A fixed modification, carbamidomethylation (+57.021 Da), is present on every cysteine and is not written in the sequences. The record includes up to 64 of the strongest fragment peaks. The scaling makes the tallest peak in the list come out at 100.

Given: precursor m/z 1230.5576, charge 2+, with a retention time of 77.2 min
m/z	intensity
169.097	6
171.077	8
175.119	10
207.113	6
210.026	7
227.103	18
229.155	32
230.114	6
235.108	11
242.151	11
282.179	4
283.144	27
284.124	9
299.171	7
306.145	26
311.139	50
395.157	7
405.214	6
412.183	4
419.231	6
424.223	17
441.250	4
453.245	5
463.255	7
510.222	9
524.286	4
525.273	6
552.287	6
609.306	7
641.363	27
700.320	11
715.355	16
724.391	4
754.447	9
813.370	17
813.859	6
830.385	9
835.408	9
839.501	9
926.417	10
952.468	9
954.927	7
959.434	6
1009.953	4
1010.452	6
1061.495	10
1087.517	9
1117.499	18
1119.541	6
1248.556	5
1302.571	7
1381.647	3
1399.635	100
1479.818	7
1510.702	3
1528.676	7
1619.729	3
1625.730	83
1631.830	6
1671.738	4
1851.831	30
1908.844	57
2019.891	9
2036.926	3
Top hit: FYLQGPEPEPGQGTEDRFVMY
Conf.: almost certain
Calculated mass: 2459.1104 Da | Precursor mass error: -3.9 ppm | Share of listed intensity explained: 68% | Cleavages seen: 12 of 20 | Taxon: Homo sapiens | Order not fixed by the main ion series: F1-Y2, P6-E7, G11-Q12, G13-T14, R17-Y21
Fragment ions: y5 at 715.36, y6 at 830.39, y7 at 959.43, y9 at 1117.50, y11 at 1302.57, y12 at 1399.64, y12++ at 700.32, y13 at 1528.68, y14 at 1625.73, y14++ at 813.37, y16 at 1851.83, y16++ at 926.42, y17 at 1908.84, y17++ at 954.93, y18 at 2036.93, b2 at 311.14, b3 at 424.22, b4 at 552.29, b5 at 609.31, b7 at 835.41, b9 at 1061.50, y18-NH3 at 2019.89, y18-H2O++ at 1009.95, y18-NH3++ at 1010.45, a2 at 283.14, a4 at 524.29, internal PE at 227.10, internal LQ at 242.15, internal GPE at 284.12, internal LQG at 299.17, internal YLQ at 405.21, internal QGPE at 412.18

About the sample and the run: The sample comes from Homo sapiens. Experimental condition: material: lung tissue; clinical group: adjacent non-malignant lung tissue; method: nanoLC-MS/MS, Q Exactive Plus, data-dependent, label-free. Which fragmentation method? HCD.